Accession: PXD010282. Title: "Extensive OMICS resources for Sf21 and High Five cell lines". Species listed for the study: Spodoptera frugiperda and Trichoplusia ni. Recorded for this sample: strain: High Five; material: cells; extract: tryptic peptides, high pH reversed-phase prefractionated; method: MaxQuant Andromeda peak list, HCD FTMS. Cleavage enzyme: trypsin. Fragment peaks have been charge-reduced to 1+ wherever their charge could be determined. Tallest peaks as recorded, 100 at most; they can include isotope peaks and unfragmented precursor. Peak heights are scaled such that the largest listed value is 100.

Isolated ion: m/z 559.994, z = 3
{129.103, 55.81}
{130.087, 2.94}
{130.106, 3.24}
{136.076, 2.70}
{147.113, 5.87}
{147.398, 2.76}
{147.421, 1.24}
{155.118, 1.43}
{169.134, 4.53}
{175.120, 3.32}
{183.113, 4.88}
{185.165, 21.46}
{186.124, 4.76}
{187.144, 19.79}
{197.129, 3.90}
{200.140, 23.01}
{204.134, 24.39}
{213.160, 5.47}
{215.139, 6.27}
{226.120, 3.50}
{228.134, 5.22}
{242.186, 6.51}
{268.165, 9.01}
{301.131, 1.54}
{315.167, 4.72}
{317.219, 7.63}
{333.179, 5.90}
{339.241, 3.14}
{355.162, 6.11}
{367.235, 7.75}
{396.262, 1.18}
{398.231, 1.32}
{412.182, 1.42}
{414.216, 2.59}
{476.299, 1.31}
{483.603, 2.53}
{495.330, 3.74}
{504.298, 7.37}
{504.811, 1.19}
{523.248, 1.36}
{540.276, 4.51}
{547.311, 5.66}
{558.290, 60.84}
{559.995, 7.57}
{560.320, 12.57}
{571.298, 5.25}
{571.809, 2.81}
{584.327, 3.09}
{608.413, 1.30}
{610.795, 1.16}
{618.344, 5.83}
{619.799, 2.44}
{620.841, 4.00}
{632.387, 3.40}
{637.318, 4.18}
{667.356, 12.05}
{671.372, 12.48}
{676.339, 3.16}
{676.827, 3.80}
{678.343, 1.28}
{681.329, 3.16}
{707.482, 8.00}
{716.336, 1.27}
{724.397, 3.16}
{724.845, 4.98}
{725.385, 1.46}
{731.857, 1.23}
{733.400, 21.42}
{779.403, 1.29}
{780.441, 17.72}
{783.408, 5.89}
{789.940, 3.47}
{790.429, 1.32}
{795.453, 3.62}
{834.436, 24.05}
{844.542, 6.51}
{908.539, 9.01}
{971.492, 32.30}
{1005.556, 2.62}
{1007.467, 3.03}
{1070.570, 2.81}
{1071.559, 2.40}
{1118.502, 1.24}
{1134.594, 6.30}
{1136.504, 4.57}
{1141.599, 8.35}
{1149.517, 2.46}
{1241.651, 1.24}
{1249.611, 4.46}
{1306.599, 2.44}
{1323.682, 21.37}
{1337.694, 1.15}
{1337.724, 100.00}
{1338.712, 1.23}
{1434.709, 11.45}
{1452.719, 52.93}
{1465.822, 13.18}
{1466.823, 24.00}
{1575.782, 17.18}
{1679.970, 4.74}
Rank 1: VLKPVAVHYIPQEGK
Conf.: 0.99
Competing matches: nothing close
Formula: C79H128N20O20; Matched intensity: 56%; Cleavages seen: 12 of 14; From protein: 39S ribosomal protein L28, mitochondrial (LOC113508020, A0A7E5X0T5); Taxon: Trichoplusia ni
Ion assignments: y12 (1337.724), y5 (558.290), y1-18 (129.103), y8 (971.492), y2 (204.134), y7 (834.436), a2 (185.165), y13 (1465.822), y6 (671.372), internal PVAVHY (667.356), internal PVA (268.165), y10 (1141.599), b7 (707.482), internal PVAV (367.235), precursor^3 (559.995), b8 (844.542), internal LK (242.186), internal PQE (355.162), y3 (333.179), y1 (147.113), b2 (213.160), y10^2 (571.298), y2-18 (186.124), y3-18 (315.167), internal PV-28 (169.134), y5-18 (540.276), y11^2 (620.841), internal PV (197.129), internal PQ (226.120), y1-18+i (130.106), internal LKP (339.241), y1-17 (130.087), y9 (1070.570), Y immonium (136.076), internal HYI (414.216), internal HY (301.131), internal PQEG (412.182), b6 (608.413), internal KPVA (396.262)